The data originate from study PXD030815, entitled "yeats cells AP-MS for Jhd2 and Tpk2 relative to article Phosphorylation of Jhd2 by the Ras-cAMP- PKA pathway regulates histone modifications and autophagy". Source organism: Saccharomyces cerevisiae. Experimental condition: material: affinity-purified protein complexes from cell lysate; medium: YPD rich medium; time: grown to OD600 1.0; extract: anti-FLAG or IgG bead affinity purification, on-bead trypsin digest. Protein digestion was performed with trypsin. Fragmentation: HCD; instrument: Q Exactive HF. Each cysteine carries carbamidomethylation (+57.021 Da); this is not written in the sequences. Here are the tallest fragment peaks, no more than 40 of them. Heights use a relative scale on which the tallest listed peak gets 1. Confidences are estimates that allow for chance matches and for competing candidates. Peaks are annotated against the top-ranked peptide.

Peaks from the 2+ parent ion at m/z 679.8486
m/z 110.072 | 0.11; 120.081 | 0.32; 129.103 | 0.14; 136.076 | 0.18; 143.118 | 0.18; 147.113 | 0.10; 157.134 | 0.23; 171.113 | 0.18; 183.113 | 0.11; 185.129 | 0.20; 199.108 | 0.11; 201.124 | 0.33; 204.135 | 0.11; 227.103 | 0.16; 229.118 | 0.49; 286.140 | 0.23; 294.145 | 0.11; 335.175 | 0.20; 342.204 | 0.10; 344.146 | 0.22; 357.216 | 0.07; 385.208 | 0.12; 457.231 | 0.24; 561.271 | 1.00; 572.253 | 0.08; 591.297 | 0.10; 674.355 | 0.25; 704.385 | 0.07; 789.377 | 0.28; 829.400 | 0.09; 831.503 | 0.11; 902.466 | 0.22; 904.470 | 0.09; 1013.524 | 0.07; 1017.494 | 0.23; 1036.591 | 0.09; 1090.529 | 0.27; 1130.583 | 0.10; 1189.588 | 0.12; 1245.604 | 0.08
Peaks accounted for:
  147.11 y1 +K
  204.14 y2 +G
  335.18 y3 +M
  561.27 y5 +PE
  674.36 y6 +I
  789.38 y7 +D
  902.47 y8 +L
  1017.49 y9 +D
  1130.58 y10 +L
  1245.60 y11 +D
  229.12 b2 +LD
  342.20 b3 +L
  457.23 b4 +D
  129.10 y1-H2O
  201.12 a2
  199.11 int PE-CO
  227.10 int PE
  344.15 int DLD
Best match: LDLDLDIPEMGK
Assignment confidence: very strong
PTMs: none
Formula: C59H99N13O21S
Precursor mass error: +2.0 ppm
Bonds covered: 10 of 11
Measured neutral mass: 1357.683 Da
Stretches of unproven order: P8-E9